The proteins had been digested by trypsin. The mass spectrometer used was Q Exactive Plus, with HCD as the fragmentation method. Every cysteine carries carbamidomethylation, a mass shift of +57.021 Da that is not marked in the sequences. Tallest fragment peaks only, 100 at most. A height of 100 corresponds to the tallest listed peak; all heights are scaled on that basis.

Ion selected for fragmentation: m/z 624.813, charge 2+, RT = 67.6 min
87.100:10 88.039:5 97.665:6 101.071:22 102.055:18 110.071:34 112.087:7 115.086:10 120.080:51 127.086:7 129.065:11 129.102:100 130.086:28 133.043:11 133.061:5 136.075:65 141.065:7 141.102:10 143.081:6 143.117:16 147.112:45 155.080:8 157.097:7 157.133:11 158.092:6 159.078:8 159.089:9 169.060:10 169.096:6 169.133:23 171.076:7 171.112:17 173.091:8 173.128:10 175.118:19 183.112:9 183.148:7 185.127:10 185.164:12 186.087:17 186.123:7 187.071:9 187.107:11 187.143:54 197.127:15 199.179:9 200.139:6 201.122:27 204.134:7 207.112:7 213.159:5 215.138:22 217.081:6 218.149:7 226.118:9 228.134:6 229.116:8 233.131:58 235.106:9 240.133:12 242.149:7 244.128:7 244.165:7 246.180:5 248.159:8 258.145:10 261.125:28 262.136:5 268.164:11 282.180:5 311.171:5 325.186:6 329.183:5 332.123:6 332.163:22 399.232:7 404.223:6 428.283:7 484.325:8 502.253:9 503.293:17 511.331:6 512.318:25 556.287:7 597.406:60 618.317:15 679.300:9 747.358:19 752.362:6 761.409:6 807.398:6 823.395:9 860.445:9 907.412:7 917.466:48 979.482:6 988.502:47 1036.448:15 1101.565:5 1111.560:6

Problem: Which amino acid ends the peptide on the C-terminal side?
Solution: Arginine, R.

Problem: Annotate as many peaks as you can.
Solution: 175.118 y1, 404.223 y4, 503.293 y5, 618.317 y6, 747.358 y7, 860.445 y8, 917.466 y9, 988.502 y10, 261.125 b2, 332.163 b3, 158.092 y1-NH3, 197.127 b2-CH4SO, 268.164 b3-CH4SO, 325.186 b4-CH4SO, 233.131 a2, 242.149 internal-LAG, 329.183 internal-VTAG, 88.039 imm D, 102.055 imm E, 112.087 imm R-NH3

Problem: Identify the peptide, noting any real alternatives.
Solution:
1) M(ox)LAGLEDVTAGR: strong